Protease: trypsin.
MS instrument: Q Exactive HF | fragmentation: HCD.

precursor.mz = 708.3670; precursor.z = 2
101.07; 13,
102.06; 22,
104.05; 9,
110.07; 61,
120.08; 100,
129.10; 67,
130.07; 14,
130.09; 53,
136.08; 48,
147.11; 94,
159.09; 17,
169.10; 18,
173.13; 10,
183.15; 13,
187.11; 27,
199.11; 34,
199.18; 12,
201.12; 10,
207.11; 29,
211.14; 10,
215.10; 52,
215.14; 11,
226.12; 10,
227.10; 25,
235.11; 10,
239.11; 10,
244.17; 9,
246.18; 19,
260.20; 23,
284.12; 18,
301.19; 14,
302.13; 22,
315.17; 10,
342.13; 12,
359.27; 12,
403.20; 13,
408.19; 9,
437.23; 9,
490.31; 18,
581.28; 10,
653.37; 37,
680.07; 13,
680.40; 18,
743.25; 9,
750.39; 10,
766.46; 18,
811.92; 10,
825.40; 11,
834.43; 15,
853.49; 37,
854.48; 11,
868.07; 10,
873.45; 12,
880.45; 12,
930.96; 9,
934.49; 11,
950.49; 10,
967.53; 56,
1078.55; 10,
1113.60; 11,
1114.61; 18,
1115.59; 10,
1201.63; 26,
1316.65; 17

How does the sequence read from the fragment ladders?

The neutral mass is 1414.719 Da for the 2+ precursor at m/z 708.3670.

From a start of water plus a proton (19.018), the y ions read from the C-terminal end:
y1 147.11: +128.09 = K
y2 246.18: +99.07 = V
y3 359.27: +113.09 = L/I
y4 490.31: +131.04 = M
y5 653.37: +163.06 = Y
y6 766.46: +113.09 = L/I
y7 853.49: +87.03 = S
y8 967.53: +114.04 = N
y9 1114.61: +147.08 = F
y10 1201.63: +87.02 = S
y11 1316.65: +115.02 = D
What remains between the final y ion and the whole peptide (MH+)? 99.08 = V

b fragments, read from the N-terminus, starting with one proton (1.007):
b2 215.10: +214.09 = maybe D + V; order not shown
b3 302.13: +87.03 = S

The spectrum matches VDSFNSLYMLVK, whose calculated mass is 1414.717 Da. The mass differences alone cannot distinguish L from I.

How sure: 0.99
What each peak is: {"M immonium": 104.05, "F immonium": 120.08, "y1-H2O": 129.10, "y1-NH3": 130.09, "Y immonium": 136.08, "y1": 147.11, "internal SL-CO": 173.13, "a2": 187.11, "internal SL": 201.12, "internal SF-CO": 207.11, "b2": 215.10, "internal SF": 235.11, "y2": 246.18, "b3-H2O": 284.12, "b3": 302.13, "internal NSL": 315.17, "y3": 359.27, "internal LYM": 408.19, "y4": 490.31, "y5": 653.37, "y6": 766.46, "y7": 853.49, "y8-NH3": 950.49, "y8": 967.53, "y9": 1114.61, "y10": 1201.63, "y11": 1316.65}